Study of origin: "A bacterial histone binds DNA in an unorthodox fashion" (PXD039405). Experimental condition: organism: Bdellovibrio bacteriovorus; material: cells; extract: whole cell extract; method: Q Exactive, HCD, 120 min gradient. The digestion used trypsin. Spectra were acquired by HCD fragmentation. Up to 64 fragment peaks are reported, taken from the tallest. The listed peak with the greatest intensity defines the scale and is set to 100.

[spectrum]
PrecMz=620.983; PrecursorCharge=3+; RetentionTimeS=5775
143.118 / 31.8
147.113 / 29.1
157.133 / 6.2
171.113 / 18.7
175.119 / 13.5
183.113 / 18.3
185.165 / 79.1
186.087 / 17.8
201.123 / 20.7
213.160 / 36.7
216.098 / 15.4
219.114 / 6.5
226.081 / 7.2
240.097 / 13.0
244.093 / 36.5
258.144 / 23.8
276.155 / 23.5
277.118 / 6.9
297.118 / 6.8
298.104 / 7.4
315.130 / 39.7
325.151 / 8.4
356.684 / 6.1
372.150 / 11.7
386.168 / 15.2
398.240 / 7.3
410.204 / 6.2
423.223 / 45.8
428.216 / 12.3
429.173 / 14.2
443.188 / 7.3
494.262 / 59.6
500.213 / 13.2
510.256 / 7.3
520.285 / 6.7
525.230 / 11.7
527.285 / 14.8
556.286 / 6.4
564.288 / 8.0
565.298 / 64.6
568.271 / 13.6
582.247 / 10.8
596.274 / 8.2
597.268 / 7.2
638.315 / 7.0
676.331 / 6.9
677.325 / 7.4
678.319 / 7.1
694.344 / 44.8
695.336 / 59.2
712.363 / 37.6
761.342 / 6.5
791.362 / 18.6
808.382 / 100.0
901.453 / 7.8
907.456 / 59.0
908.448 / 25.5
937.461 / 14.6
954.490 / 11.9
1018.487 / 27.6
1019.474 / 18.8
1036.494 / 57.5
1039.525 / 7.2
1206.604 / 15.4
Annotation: 147.113 (y(1) +K); 276.155 (y(2) +E); 423.223 (y(3) +F); 494.262 (y(4) +A); 565.298 (y(5) +A); 694.344 (y(6) +E); 808.382 (y(7) +N); 907.456 (y(8) +V); 1036.494 (y(9) +E); 1206.604 (y(11) +GI); 213.160 (b(2) +VI); 398.240 (b(4) +AN); 527.285 (b(5) +E); 712.363 (b(7) +QG); 954.490 (b(9) +IE); 258.144 (y(2)-H2O); 676.331 (y(6)-H2O); 791.362 (y(7)-NH3); 1018.487 (y(9)-H2O); 1019.474 (y(9)-NH3); 510.256 (b(5)-NH3); 638.315 (b(6)-NH3); 695.336 (b(7)-NH3); 937.461 (b(9)-NH3); 185.165 (a(2)); 143.118 (GI-CO internal); 171.113 (GI internal); 186.087 (AN internal); 216.098 (NE-CO internal); 219.114 (AF internal); 226.081 (NE-H2O internal); 244.093 (NE internal); 277.118 (FE internal); 297.118 (ANE-H2O internal); 315.130 (ANE internal); 372.150 (NEQ internal); 386.168 (NEAA internal); 428.216 (IANE internal); 429.173 (NEQG internal); 443.188 (ANEQ internal)
Peptide matches:
1. VIANEQGIEVNEAAFEK, 0.99
Calculated mass: 1859.9265 Da | Explained intensity: 82% | Backbone bonds with an ion: 14 of 16 | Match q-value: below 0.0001 | Neutral mass: 1859.927 Da